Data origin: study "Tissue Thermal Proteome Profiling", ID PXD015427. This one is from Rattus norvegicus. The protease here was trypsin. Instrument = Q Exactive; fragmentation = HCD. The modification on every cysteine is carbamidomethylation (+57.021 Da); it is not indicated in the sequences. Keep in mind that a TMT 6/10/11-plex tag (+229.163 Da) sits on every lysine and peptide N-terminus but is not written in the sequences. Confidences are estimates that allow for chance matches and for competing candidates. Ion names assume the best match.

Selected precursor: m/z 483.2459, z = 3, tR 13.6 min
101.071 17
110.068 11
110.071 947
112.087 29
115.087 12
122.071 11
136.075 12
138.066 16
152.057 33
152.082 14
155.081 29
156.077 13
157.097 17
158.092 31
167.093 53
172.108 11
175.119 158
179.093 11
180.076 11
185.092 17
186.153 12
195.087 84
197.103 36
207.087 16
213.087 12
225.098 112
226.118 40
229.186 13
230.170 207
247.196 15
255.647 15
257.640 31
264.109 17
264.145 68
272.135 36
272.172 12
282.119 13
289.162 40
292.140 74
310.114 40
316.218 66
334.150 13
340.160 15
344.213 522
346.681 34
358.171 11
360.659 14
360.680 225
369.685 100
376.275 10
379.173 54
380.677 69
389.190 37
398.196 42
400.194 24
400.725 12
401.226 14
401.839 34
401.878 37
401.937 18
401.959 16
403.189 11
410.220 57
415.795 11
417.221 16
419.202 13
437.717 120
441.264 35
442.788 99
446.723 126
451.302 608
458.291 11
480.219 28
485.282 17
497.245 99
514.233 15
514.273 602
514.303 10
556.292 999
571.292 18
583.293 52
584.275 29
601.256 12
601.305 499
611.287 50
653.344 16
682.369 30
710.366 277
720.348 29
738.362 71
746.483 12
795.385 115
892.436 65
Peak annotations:
- b3, 556.292
- imm H, 110.071
- y4, 514.273
- b1, 344.213
- y5, 601.305
- b5, 710.366
- y6-18(2+), 360.680
- cleaved tag, 230.170
- y1, 175.119
- y8(2+), 446.723
- y8-18(2+), 437.717
- y7, 795.385
- int. HS, 225.098
- y6(2+), 369.685
- y4-17, 497.245
- int. GH, 195.087
- int. PGH, 292.140
- y6, 738.362
- a1, 316.218
- y8, 892.436
- int. PGHS, 379.173
- int. GH-28, 167.093
- y5-18, 583.293
- y7(2+), 398.196
- int. PQ, 226.118
- y2, 289.162
- y7-18(2+), 389.190
- y2-17, 272.135
- int. HS-28, 197.103
- b2, 441.264
- y4(2+), 257.640
- y1-17, 158.092
- a5, 682.369
- y6-18, 720.348
- int. PG, 155.081
- y5-17, 584.275
- imm R-17, 112.087
- y3-17, 400.194
- int. SP, 185.092
- int. GHS-18, 264.109
- imm Q, 101.071
- int. SP-28, 157.097
- y3, 417.221
- int. HS-18, 207.087
- b4, 653.344
- int. PQN, 340.160
- int. GHS, 282.119
- int. PD, 213.087
Proposed sequence: NPDPGHSPQNR
Assignment confidence: almost certain
Next best: none
Mods: only the fixed ones; Molecular formula: C57[13C]4H95N20[15N]O20; Share of listed intensity explained: 80%; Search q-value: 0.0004; Precursor neutral mass: 1446.716 Da; Order not shown by the fragments: none